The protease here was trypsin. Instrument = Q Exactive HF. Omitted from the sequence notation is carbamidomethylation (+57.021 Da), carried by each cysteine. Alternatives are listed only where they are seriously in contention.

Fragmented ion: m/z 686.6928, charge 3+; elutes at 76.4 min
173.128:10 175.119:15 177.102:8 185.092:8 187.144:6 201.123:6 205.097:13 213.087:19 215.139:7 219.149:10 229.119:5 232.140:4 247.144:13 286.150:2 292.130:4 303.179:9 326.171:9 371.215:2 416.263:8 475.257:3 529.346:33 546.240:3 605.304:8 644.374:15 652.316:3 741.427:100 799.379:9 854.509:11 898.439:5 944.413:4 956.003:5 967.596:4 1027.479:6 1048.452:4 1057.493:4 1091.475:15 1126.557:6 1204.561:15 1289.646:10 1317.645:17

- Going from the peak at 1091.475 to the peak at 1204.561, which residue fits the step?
  That is a gap of 113.086, so it matches leucine or isoleucine (L/I) (residue mass 113.084).

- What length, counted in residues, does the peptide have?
  Peptide length = 18 residues.

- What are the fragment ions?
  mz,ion
175.119,y1
177.102,a2
185.092,PD-CO internal
201.123,DL-CO internal
205.097,b2
213.087,PD internal
229.119,DL internal
232.140,y2
286.150,y3-NH3
292.130,b3
303.179,y3
326.171,LPD internal
371.215,y7++
416.263,y4
529.346,y5
546.240,b9++
644.374,y6
741.427,y7
854.509,y8
944.413,b8-H2O
956.003,y17++
967.596,y9
1091.475,b9
1204.561,b10
1289.646,a11
1317.645,b11

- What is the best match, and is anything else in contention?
  FGSEEQRQELLPDLLAGR - almost certain

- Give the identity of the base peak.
  Assignment for m/z 741.427: y7, i.e. the last 7 residues (PDLLAGR), charge 1+.

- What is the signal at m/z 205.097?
  The m/z 205.097 peak is b2, meaning the first 2 residues (FG), charge 1+.

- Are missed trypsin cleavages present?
  1, located after R7.